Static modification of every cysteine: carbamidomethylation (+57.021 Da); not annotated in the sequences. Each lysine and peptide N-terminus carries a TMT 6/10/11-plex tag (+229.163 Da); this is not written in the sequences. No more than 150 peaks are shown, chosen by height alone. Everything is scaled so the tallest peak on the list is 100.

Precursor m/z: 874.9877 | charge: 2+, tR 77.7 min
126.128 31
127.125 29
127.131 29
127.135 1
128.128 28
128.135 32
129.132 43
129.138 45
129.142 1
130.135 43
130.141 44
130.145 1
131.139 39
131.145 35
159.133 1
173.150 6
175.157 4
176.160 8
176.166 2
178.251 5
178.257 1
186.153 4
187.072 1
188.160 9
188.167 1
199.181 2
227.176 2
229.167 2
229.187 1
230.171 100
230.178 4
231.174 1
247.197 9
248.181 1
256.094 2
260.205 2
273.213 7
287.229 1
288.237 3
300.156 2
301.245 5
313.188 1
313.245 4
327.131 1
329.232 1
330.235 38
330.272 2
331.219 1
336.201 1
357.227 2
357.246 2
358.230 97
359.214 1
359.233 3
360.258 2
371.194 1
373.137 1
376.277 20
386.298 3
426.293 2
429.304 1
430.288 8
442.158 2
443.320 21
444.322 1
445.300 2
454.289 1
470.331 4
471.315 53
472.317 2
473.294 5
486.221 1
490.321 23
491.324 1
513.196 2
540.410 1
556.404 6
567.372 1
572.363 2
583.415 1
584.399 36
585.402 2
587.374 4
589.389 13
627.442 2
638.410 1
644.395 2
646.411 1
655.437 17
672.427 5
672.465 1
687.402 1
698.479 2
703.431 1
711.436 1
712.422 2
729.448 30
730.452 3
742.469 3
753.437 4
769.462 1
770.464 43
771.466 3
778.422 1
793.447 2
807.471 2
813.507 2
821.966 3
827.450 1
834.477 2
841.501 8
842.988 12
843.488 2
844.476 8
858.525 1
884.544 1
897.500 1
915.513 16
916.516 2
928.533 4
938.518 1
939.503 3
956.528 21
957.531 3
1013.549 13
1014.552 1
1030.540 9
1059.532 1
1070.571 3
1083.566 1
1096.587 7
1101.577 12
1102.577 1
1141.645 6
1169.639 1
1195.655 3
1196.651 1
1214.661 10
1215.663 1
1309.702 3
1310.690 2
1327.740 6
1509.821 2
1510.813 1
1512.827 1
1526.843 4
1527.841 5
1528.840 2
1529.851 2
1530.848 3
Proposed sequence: QILADADGM[+15.9949]VNK, confident
Elemental formula: C69[13C]8H131N17[15N]2O24S; Calculated monoisotopic mass: 1747.9544 Da; Precursor mass error: +3.7 ppm; Bond coverage: 11 of 11; Protein: DNA-directed RNA polymerase subunit beta' (rpoC, Q250N9); Position in protein: 633-644; Protein's organism: Desulfitobacterium hafniense
Fragment assignments:
126.13 → tag reporter
127.13 → tag reporter
127.13 → tag reporter
127.14 → tag reporter
128.13 → tag reporter
128.14 → tag reporter
129.13 → tag reporter
129.14 → tag reporter
129.14 → tag reporter
130.14 → tag reporter
130.14 → tag reporter
130.15 → tag reporter
131.14 → tag reporter
131.15 → tag reporter
187.07 → int. AD
199.18 → int. IL-CO
227.18 → int. IL
230.17 → intact tag
231.17 → intact tag isotope
300.16 → int. LAD
330.24 → a1
358.23 → b1
359.23 → b1 isotope
371.19 → int. LADA
373.14 → int. ADAD
376.28 → y1
443.32 → a2
444.32 → a2 isotope
454.29 → b2-NH3
471.32 → b2
472.32 → b2 isotope
473.29 → y2-NH3
490.32 → y2
491.32 → y2 isotope
556.40 → a3
567.37 → b3-NH3
572.36 → y3-NH3
584.40 → b3
585.40 → b3 isotope
589.39 → y3
627.44 → a4
638.41 → b4-NH3
655.44 → b4
672.43 → y4-CH4SO
729.45 → y5-CH4SO
730.45 → y5-CH4SO isotope
742.47 → a5
753.44 → b5-NH3
770.46 → b5
771.47 → b5 isotope
793.45 → y5
813.51 → a6
841.50 → b6
842.99 → parent-CH4SO++
843.49 → parent-CH4SO++ isotope
844.48 → y6-CH4SO
915.51 → y7-CH4SO
916.52 → y7-CH4SO isotope
928.53 → a7
938.52 → b7-H2O
939.50 → b7-NH3
956.53 → b7
957.53 → b7 isotope
1013.55 → b8
1014.55 → b8 isotope
1030.54 → y8-CH4SO
1096.59 → b9-CH4SO
1101.58 → y9-CH4SO
1102.58 → y9-CH4SO isotope
1195.66 → b10-CH4SO
1196.65 → b10-CH4SO isotope
1214.66 → y10-CH4SO
1215.66 → y10-CH4SO isotope
1309.70 → b11-CH4SO
1327.74 → y11-CH4SO

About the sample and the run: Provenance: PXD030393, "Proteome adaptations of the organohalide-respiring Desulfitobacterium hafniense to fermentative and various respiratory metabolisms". Organism(s): Desulfitobacterium hafniense DCB-2. Cell pellets sonicated, SDS-solubilised, FASP digestion with Lys-C/trypsin, TMT10plex labelling, pooled, OFF-Gel fractionation into 12 fractions; nano RP C18 LC on Orbitrap Fusion Lumos, top-speed DDA with HCD. Protease used: trypsin. The fragmentation method was HCD, and the measurements were made on Orbitrap Fusion Lumos.